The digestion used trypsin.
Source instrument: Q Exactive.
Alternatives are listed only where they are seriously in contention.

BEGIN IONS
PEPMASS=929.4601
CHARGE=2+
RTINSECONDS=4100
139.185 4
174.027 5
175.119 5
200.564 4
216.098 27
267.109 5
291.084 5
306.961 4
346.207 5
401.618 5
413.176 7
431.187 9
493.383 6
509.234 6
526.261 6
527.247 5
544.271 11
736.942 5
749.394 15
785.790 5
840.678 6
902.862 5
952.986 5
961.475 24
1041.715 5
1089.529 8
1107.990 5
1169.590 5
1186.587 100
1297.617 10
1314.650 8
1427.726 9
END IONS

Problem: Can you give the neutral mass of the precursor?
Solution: From (m/z − 1.00728) × 2 we get 1856.906 Da.

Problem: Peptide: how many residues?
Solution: A total of 17 residues.

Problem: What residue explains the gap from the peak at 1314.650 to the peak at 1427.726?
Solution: Delta = 113.076; match: leucine or isoleucine (L/I) (residue mass 113.084).

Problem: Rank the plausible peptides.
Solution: NTSQLQPGAPDTSC[+57.0215]ILR
Estimated confidence: very high, 99%

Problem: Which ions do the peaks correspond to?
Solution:
y1 175.119
b2 216.098
b4-H2O 413.176
b4 431.187
b5-H2O 526.261
b5-NH3 527.247
b5 544.271
y6 749.394
y8 961.475
y10 1089.529
y11 1186.587
y12 1314.650
y13 1427.726

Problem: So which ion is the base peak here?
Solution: Peak m/z 1186.587 -> y11: the last 11 residues (PGAPDTSCILR), charge 1+.